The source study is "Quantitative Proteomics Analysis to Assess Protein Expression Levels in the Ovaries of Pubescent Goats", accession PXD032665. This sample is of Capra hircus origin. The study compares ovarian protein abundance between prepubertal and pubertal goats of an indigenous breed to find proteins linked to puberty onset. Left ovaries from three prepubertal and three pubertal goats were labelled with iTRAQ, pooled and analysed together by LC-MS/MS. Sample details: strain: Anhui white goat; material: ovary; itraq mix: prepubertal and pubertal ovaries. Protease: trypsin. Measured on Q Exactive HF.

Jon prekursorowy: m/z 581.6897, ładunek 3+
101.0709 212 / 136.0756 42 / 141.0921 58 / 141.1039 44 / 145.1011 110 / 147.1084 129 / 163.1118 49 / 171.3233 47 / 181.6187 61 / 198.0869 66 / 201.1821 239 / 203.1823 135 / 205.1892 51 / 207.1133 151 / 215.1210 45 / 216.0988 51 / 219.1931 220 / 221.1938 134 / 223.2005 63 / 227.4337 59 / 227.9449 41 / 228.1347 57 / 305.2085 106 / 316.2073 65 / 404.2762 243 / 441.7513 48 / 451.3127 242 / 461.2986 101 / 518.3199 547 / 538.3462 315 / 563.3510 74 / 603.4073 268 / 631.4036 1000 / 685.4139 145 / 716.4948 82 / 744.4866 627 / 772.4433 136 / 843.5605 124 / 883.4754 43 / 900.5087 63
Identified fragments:
  451.3127 y(1) +K[iTRAQ8plex]
  538.3462 y(2) +S
  685.4139 y(3) +F
  772.4433 y(4) +S
  900.5087 y(5) +Q
  404.2762 b(1) +[iTRAQ8plex]-V
  461.2986 b(2) +G
  518.3199 b(3) +G
  631.4036 b(4) +L
  744.4866 b(5) +L
  843.5605 b(6) +V
  883.4754 y(5)-17
  441.7513 y(5)-18^2
  603.4073 a(4)
  716.4948 a(5)
  228.1347 internal-VQ
  101.0709 immonium Q
  305.2085 tag ion
Peptide: [iTRAQ8plex]-VGGLLVQSFSK[iTRAQ8plex] - 0.99
Modifications: an iTRAQ 8-plex tag on the N-terminus and an iTRAQ 8-plex tag on K11
Calculated mass: 1742.0552 Da
Intensity explained: 69%
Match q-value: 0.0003
Precursor neutral mass: 1742.047 Da